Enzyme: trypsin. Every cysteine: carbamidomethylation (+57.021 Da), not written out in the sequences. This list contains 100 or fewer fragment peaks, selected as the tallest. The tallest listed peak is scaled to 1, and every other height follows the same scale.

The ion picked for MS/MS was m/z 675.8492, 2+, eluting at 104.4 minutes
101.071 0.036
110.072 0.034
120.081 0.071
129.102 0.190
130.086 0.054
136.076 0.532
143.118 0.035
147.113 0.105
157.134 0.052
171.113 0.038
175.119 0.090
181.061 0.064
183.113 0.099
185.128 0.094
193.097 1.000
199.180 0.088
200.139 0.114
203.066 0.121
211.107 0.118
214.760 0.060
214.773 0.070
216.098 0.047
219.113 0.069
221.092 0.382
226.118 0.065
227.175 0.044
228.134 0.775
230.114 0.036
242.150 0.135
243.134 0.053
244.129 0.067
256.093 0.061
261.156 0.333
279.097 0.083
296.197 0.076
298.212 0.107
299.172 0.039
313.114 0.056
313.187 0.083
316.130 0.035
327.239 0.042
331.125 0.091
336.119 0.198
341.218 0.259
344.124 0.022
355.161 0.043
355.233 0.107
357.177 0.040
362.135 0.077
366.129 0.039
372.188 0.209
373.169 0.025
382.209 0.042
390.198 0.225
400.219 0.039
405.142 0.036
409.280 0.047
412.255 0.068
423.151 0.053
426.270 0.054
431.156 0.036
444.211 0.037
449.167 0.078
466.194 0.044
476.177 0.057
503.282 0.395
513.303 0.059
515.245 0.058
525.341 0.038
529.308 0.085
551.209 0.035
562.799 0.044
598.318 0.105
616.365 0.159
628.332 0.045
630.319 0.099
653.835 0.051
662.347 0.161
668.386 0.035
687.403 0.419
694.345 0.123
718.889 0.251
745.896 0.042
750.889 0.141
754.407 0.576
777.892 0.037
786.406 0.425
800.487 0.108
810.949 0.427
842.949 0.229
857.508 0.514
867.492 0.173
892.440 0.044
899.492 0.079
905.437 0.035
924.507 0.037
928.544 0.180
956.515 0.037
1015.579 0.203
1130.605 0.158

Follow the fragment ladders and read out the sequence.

Precursor neutral mass is 1349.684 Da (m/z 675.8492, charge state 2+).

y ladder, starting at 19.018 for water plus a proton, read from the C-terminus:
y1 147.113: +128.095 = K
y2 261.156: +114.043 = N
y3 390.198: +129.042 = E
y4 503.282: +113.084 = L/I
y5 616.365: +113.083 = L/I
y6 687.403: +71.038 = A
y7 800.487: +113.084 = L/I
y8 857.508: +57.021 = G
y9 928.544: +71.036 = A
y10 1015.579: +87.035 = S
y11 1130.605: +115.026 = D
The last y ion falls 220.09 short of MH+, which corresponds to a gap that may be G + Y (this step gives no order)

In the b series, reading runs from the N-terminus and begins at a proton (1.007):
b2 221.092: +220.085 = a gap that may be G + Y (this step gives no order)
b3 336.119: +115.027 = D
b4 423.151: +87.032 = S
b ion 551.209: +128.058 = a gap that may be Q, or A + G (this step gives no order)

From these steps alone: <gap 220.085>DSAGLALLENK. L is written for L/I.

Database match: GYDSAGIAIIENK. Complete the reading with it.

The gap of 220.085 is GY, calculated 220.085.
The whole peptide comes to 1349.683 Da, against 1349.684 measured.

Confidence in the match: secure, 99%
Interpreted peaks: 147.113: y1 +K | 261.156: y2 +N | 390.198: y3 +E | 503.282: y4 +I | 616.365: y5 +I | 687.403: y6 +A | 800.487: y7 +I | 857.508: y8 +G | 928.544: y9 +A | 1015.579: y10 +S | 1130.605: y11 +D | 221.092: b2 +GY | 336.119: b3 +D | 423.151: b4 +S | 551.209: b6 +AG | 129.102: y1-H2O | 130.086: y1-NH3 | 244.129: y2-NH3 | 372.188: y3-H2O | 373.169: y3-NH3 | 405.142: b4-H2O | 476.177: b5-H2O | 193.097: a2 | 143.118: int GI-CO | 157.134: int IA-CO | 171.113: int GI | 185.128: int IA | 199.180: int II-CO | 203.066: int DS | 216.098: int SAG | 227.175: int II | 242.150: int AGI | 243.134: int IE | 279.097: int YD | 298.212: int IAI | 313.187: int AGIA | 331.125: int DSAG | 355.233: int GIAI | 357.177: int IEN | 366.129: int YDS | 136.076: Y immonium